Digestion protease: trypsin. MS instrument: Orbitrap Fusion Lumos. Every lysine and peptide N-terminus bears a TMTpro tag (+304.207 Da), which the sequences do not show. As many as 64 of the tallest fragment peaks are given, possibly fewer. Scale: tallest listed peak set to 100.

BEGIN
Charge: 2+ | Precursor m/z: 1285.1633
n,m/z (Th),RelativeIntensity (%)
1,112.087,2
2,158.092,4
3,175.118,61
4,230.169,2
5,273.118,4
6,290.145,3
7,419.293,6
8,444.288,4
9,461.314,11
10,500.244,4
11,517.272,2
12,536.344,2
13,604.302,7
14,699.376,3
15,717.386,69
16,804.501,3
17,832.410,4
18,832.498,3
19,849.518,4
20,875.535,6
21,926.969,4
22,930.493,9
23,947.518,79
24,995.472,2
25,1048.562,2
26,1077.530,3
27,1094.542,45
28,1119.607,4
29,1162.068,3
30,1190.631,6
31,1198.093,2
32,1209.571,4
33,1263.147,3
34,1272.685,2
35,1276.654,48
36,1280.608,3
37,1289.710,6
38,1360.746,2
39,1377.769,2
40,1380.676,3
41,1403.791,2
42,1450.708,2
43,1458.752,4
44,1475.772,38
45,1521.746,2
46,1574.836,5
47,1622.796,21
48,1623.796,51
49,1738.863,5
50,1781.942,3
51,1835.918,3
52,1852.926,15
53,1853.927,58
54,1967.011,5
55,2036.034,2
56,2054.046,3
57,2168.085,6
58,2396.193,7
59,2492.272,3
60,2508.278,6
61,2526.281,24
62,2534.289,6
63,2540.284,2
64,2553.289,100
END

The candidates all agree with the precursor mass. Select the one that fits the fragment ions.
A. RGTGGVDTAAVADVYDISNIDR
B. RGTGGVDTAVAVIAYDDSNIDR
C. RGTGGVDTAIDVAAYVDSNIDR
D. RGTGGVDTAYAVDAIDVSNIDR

A, peptide RGTGGVDTAAVADVYDISNIDR. b and y ions matched: 26 for A, 15 for B, 13 for C and 13 for D.

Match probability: 99%
Peak identities: b7 at 947.518 | y6 at 717.386 | y1 at 175.118 | prec-NH3²⁺ at 1276.654 | y9 at 1094.542 | b13 at 1475.772 | y15 at 1622.796 | b16 at 1852.926 | b1 at 461.314 | b7-NH3 at 930.493 | y5 at 604.302 | b11 at 1289.710 | b10 at 1190.631 | b14 at 1574.836 | b16²⁺ at 926.969 | b9 at 1119.607 | y7 at 832.410 | y10 at 1209.571 | y2-NH3 at 273.118 | b13-NH3 at 1458.752 | y4-NH3 at 500.244 | y1-NH3 at 158.092 | y6-H2O at 699.376 | a6 at 804.501 | y2 at 290.145 | y11 at 1280.608 | b6 at 832.498 | b16-NH3 at 1835.918 | y13 at 1450.708 | y8 at 995.472 | immonium R-NH3 at 112.087 | b11-NH3 at 1272.685 | y14 at 1521.746 | y4 at 517.272 | b21²⁺ at 1198.093 | b12 at 1360.746 | b18-NH3 at 2036.034 | b8 at 1048.562